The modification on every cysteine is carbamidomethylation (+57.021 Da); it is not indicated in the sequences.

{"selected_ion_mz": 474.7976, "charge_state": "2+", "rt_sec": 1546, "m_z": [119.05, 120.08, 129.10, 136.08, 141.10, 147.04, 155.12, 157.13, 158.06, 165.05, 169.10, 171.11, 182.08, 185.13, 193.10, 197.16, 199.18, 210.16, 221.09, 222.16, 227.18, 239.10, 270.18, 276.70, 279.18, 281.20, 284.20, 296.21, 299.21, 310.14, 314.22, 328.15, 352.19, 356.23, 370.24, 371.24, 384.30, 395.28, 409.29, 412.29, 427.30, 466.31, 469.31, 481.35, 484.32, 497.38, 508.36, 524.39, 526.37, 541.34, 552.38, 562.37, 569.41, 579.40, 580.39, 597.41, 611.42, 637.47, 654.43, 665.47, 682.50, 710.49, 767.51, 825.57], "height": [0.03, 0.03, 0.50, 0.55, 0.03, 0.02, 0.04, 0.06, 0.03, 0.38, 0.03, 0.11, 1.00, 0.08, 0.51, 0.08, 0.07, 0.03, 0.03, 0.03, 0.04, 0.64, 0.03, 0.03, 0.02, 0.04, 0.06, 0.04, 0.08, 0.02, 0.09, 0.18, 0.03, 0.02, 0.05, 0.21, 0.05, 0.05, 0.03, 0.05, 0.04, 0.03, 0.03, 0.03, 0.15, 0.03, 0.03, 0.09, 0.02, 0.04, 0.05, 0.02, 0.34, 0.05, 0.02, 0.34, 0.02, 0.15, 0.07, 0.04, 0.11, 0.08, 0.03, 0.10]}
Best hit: GKKVAIIGY
Posterior probability: 0.99
Mods: none
Formula: C45H77N11O11
Monoisotopic mass: 947.5804 Da
Precursor mass error: +0.3 ppm
Explained intensity: 57%
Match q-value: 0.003
Precursor neutral mass: 947.581 Da
Cleavage: one end was not made by the enzyme
Matched peaks: 136.08 (immonium Y); 157.13 (internal AI-CO); 169.10 (b2-NH3); 171.11 (internal VA); 182.08 (y1); 185.13 (internal AI); 199.18 (internal II-CO); 221.09 (y2-H2O); 227.18 (internal II); 239.10 (y2); 284.20 (internal VAI); 296.21 (b3-H2O); 299.21 (b6^2); 314.22 (b3); 352.19 (y3); 395.28 (b4-H2O); 412.29 (internal KVAI); 427.30 (internal KKVA); 466.31 (b5-H2O); 484.32 (b5); 569.41 (a6); 579.40 (b6-H2O); 580.39 (b6-NH3); 597.41 (b6); 682.50 (a7); 710.49 (b7); 767.51 (b8)

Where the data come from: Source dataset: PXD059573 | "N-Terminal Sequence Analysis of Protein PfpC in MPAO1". Species sampled: Pseudomonas aeruginosa PAO1. A Coomassie-stained gel band of the protein PfpC from Pseudomonas aeruginosa MPAO1 was digested in-gel and analysed by LC-MS/MS. The aim was to map its N-terminal sequence and detect its degradation. The sample: strain: MPAO1; extract: in-gel protease digest. Peptides were generated by digestion with chymotrypsin. Source instrument: Q Exactive HF.